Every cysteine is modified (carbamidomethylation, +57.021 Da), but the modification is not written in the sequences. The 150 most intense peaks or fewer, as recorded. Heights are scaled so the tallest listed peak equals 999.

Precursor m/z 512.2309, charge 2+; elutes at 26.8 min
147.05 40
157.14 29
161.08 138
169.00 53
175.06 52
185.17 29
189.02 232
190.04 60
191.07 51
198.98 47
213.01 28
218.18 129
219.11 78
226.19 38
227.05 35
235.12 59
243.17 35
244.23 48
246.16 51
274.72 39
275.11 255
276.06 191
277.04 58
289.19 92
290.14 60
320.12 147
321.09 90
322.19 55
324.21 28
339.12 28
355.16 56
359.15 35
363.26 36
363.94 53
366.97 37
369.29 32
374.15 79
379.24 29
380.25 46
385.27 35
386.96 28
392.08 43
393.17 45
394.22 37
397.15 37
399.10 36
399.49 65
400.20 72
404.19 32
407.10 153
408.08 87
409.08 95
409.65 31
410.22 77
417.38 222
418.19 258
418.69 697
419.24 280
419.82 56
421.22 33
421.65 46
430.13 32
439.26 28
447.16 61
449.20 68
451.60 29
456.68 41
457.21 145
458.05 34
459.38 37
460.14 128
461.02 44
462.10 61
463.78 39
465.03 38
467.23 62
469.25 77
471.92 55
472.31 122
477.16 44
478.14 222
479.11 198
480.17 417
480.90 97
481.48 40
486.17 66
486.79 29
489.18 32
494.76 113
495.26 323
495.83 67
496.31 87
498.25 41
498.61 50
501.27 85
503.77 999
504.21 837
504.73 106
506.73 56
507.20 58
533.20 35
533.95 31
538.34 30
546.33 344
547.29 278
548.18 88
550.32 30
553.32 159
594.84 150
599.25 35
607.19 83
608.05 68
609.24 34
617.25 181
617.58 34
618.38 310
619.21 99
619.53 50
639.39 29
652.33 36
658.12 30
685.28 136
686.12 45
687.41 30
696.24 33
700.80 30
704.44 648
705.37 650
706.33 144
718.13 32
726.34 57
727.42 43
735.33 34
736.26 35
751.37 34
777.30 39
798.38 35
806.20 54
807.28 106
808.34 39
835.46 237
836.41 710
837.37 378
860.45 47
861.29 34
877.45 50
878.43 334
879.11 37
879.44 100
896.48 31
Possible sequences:
1. GMMSAEQAAK (prob. 99%)
Mods: none
Chemical formula: C40H70N12O15S2
Theoretical neutral mass: 1022.4525 Da
Error: -5.1 ppm
Backbone bonds with an ion: 8 of 9
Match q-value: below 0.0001
Protein's organism: Prymnesium parvum
Precursor neutral mass: 1022.447 Da
Fragment annotation: p-17^2 = 504.21, y8^2 = 418.69, y7 = 704.44, y5 = 546.33, y8 = 835.46, b2 = 189.02, b5 = 478.14, y4 = 417.38, y6 = 617.25, b4 = 407.10, b3 = 320.12, a2 = 161.08, y2 = 218.18, b5-18 = 460.14, y3 = 289.19, b6 = 607.19, b9 = 877.45, b5-18 13C = 461.02, y1 = 147.05, b7 = 735.33

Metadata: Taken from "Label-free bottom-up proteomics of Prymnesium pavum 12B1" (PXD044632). The sample comes from Prymnesium parvum. Sample details: strain: 12B1; material: lyophilized cell pellet; extract: tryptic peptides (urea/SDS lysate). The sample was digested using trypsin. Peptides were fragmented with CID and the spectra were recorded on Orbitrap Fusion. Fragment tolerance: 0.5 m/z.